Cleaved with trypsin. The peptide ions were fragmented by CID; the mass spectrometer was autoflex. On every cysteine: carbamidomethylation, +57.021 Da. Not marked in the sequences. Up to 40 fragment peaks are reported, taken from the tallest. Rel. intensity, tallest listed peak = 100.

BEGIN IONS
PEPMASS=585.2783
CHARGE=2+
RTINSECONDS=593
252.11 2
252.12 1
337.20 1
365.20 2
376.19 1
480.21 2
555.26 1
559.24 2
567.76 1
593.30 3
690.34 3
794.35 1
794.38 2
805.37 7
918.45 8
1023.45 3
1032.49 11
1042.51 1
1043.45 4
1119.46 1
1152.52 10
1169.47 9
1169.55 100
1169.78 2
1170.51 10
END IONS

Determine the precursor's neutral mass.
Taking the proton mass 1.00728 off the m/z and then multiplying by 2 gives 1168.542 Da.

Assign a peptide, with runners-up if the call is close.
HNIDISNNDK
Estimated confidence: confident, 99%

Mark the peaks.
1169.55  p
1032.49  y9
918.45  y8
805.37  y7
1023.45  b9
593.30  b5
690.34  y6
365.20  b3
252.11  b2
480.21  b4
794.38  b7
559.24  y5-18
337.20  a3
376.19  y3

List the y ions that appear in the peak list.
y3, y6, y7, y8 and y9.

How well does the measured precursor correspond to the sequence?
Compared with the calculated m/z (585.2809), the error amounts to -4.5 ppm.

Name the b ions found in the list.
b2, b3, b4, b5, b7 and b9.